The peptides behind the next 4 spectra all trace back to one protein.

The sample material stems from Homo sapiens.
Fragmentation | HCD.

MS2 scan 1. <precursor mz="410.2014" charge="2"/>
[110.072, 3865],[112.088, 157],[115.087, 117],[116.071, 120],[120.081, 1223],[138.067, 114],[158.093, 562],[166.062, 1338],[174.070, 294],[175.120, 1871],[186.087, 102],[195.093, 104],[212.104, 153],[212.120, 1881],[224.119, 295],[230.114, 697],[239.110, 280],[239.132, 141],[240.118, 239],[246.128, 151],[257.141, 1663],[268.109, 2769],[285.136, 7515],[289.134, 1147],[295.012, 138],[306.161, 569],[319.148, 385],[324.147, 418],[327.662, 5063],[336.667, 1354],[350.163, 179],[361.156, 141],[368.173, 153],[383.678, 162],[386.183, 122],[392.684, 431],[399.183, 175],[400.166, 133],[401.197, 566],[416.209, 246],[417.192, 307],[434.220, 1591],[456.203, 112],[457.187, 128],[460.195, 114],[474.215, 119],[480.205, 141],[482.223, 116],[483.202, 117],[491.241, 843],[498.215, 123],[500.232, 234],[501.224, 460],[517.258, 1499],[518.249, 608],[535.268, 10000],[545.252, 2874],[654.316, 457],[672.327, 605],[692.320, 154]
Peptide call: FHTQMR, 99%
Marked peaks:
[110.072, 3865] imm H,[112.088, 157] imm R-NH3,[115.087, 117] ?,[116.071, 120] ?,[120.081, 1223] imm F,[138.067, 114] ?,[158.093, 562] y1-NH3,[166.062, 1338] ?,[174.070, 294] ?,[175.120, 1871] y1,[186.087, 102] ?,[195.093, 104] ?,[212.104, 153] internal-TQ-H2O,[212.120, 1881] ?,[224.119, 295] ?,[230.114, 697] internal-TQ,[239.110, 280] ?,[239.132, 141] ?,[240.118, 239] ?,[246.128, 151] ?,[257.141, 1663] a2,[268.109, 2769] ?,[285.136, 7515] b2,[289.134, 1147] y2-NH3,[295.012, 138] ?,[306.161, 569] y2,[319.148, 385] ?,[324.147, 418] ?,[327.662, 5063] y5-H2O(2+),[336.667, 1354] y5(2+),[350.163, 179] ?,[361.156, 141] internal-TQM,[368.173, 153] b3-H2O,[383.678, 162] ?,[386.183, 122] b3,[392.684, 431] ?,[399.183, 175] ?,[400.166, 133] ?,[401.197, 566] prec-H2O(2+),[416.209, 246] y3-H2O,[417.192, 307] y3-NH3,[434.220, 1591] y3,[456.203, 112] ?,[457.187, 128] ?,[460.195, 114] ?,[474.215, 119] ?,[480.205, 141] ?,[482.223, 116] ?,[483.202, 117] ?,[491.241, 843] ?,[498.215, 123] internal-HTQM,[500.232, 234] ?,[501.224, 460] ?,[517.258, 1499] y4-H2O,[518.249, 608] ?,[535.268, 10000] y4,[545.252, 2874] ?,[654.316, 457] y5-H2O,[672.327, 605] y5,[692.320, 154] ?

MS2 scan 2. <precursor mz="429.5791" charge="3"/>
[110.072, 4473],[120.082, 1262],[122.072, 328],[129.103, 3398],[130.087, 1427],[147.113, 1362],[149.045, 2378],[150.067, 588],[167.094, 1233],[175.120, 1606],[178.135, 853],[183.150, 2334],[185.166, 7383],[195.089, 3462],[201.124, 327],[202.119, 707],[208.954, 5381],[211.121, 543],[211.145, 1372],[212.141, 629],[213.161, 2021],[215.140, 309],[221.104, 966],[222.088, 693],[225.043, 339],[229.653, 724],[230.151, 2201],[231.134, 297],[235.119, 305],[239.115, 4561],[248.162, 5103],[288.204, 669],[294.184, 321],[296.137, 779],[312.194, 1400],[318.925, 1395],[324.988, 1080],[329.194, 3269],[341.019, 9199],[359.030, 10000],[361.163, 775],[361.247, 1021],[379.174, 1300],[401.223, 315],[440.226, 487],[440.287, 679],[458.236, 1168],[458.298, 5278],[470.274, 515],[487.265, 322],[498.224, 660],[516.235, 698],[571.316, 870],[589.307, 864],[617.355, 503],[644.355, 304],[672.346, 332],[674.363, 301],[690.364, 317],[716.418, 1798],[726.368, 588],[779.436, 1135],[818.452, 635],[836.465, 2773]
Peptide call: LVTHGPSHPITK, 99%
Marked peaks:
[110.072, 4473] imm H,[120.082, 1262] ?,[122.072, 328] ?,[129.103, 3398] y1-H2O,[130.087, 1427] y1-NH3,[147.113, 1362] y1,[149.045, 2378] ?,[150.067, 588] ?,[167.094, 1233] ?,[175.120, 1606] ?,[178.135, 853] ?,[183.150, 2334] ?,[185.166, 7383] a2,[195.089, 3462] ?,[201.124, 327] ?,[202.119, 707] ?,[208.954, 5381] ?,[211.121, 543] ?,[211.145, 1372] ?,[212.141, 629] ?,[213.161, 2021] b2,[215.140, 309] ?,[221.104, 966] ?,[222.088, 693] ?,[225.043, 339] ?,[229.653, 724] y4(2+),[230.151, 2201] y2-H2O,[231.134, 297] y2-NH3,[235.119, 305] ?,[239.115, 4561] ?,[248.162, 5103] y2,[288.204, 669] ?,[294.184, 321] internal-PIT-H2O,[296.137, 779] internal-THG,[312.194, 1400] internal-PIT,[318.925, 1395] ?,[324.988, 1080] ?,[329.194, 3269] ?,[341.019, 9199] ?,[359.030, 10000] ?,[361.163, 775] ?,[361.247, 1021] y3,[379.174, 1300] internal-HGPS,[401.223, 315] ?,[440.226, 487] ?,[440.287, 679] y4-H2O,[458.236, 1168] ?,[458.298, 5278] y4,[470.274, 515] ?,[487.265, 322] y9(2+),[498.224, 660] ?,[516.235, 698] ?,[571.316, 870] ?,[589.307, 864] ?,[617.355, 503] ?,[644.355, 304] ?,[672.346, 332] ?,[674.363, 301] b7-H2O,[690.364, 317] ?,[716.418, 1798] ?,[726.368, 588] ?,[779.436, 1135] ?,[818.452, 635] y8-H2O,[836.465, 2773] y8

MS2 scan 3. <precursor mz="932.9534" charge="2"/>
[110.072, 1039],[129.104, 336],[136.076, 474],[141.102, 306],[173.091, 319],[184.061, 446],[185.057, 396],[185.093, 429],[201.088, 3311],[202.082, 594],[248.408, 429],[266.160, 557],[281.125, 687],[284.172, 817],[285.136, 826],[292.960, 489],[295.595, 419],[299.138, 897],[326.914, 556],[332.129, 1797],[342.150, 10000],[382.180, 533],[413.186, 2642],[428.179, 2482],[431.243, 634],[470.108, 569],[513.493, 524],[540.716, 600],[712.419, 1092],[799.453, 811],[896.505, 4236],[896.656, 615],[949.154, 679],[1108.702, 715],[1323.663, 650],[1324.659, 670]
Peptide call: [Gln->pyro-Glu]-QVMAEPSNEPSPALFHK, 99%
Marked peaks:
[110.072, 1039] imm H,[129.104, 336] y1-H2O,[136.076, 474] ?,[141.102, 306] ?,[173.091, 319] internal-AE-CO,[184.061, 446] ?,[185.057, 396] ?,[185.093, 429] internal-PS,[201.088, 3311] internal-AE,[202.082, 594] internal-SN,[248.408, 429] ?,[266.160, 557] ?,[281.125, 687] internal-PSN-H2O,[284.172, 817] y2,[285.136, 826] internal-FH,[292.960, 489] ?,[295.595, 419] ?,[299.138, 897] internal-PSN,[326.914, 556] ?,[332.129, 1797] internal-MAE,[342.150, 10000] b3,[382.180, 533] ?,[413.186, 2642] b4,[428.179, 2482] internal-EPSN,[431.243, 634] y3,[470.108, 569] ?,[513.493, 524] ?,[540.716, 600] ?,[712.419, 1092] y6,[799.453, 811] y7,[896.505, 4236] y8,[896.656, 615] ?,[949.154, 679] ?,[1108.702, 715] ?,[1323.663, 650] y12,[1324.659, 670] y12 isotope

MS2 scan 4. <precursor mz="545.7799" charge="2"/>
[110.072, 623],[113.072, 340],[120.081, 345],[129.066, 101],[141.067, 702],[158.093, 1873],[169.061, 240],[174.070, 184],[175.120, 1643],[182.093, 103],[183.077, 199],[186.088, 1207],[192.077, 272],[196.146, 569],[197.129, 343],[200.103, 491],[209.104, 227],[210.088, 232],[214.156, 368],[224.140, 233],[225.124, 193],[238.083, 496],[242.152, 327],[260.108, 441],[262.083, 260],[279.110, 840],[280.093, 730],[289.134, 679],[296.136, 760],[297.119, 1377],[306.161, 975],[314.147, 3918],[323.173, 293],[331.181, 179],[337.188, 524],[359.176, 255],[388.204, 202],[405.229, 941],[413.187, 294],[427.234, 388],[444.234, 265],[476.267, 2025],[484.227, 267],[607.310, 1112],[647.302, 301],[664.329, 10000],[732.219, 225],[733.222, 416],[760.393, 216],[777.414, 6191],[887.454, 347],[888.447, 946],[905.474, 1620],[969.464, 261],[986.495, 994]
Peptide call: NAQLGMAVMR, 99%
Marked peaks:
[110.072, 623] ?,[113.072, 340] ?,[120.081, 345] ?,[129.066, 101] ?,[141.067, 702] ?,[158.093, 1873] a2,[169.061, 240] b2-NH3,[174.070, 184] ?,[175.120, 1643] y1,[182.093, 103] ?,[183.077, 199] ?,[186.088, 1207] b2,[192.077, 272] ?,[196.146, 569] ?,[197.129, 343] ?,[200.103, 491] internal-AQ,[209.104, 227] ?,[210.088, 232] ?,[214.156, 368] internal-QL-CO,[224.140, 233] ?,[225.124, 193] ?,[238.083, 496] ?,[242.152, 327] internal-QL,[260.108, 441] internal-GMA,[262.083, 260] ?,[279.110, 840] ?,[280.093, 730] ?,[289.134, 679] y2-NH3,[296.136, 760] b3-H2O,[297.119, 1377] b3-NH3,[306.161, 975] y2,[314.147, 3918] b3,[323.173, 293] ?,[331.181, 179] ?,[337.188, 524] ?,[359.176, 255] internal-GMAV,[388.204, 202] y3-NH3,[405.229, 941] y3,[413.187, 294] ?,[427.234, 388] b4,[444.234, 265] ?,[476.267, 2025] y4,[484.227, 267] ?,[607.310, 1112] y5,[647.302, 301] y6-NH3,[664.329, 10000] y6,[732.219, 225] ?,[733.222, 416] ?,[760.393, 216] y7-NH3,[777.414, 6191] y7,[887.454, 347] ?,[888.447, 946] y8-NH3,[905.474, 1620] y8,[969.464, 261] ?,[986.495, 994] ?

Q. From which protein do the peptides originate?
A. Histone-lysine N-methyltransferase SMYD1 (SMYD1, Q8NB12).

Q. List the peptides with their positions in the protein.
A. FHTQMR (228-233), NAQLGMAVMR (389-398), LVTHGPSHPITK (424-435), QVMAEPSNEPSPALFHK (472-488).

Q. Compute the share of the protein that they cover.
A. Of the 490 residues in the protein, the peptides cover 45, or 9%.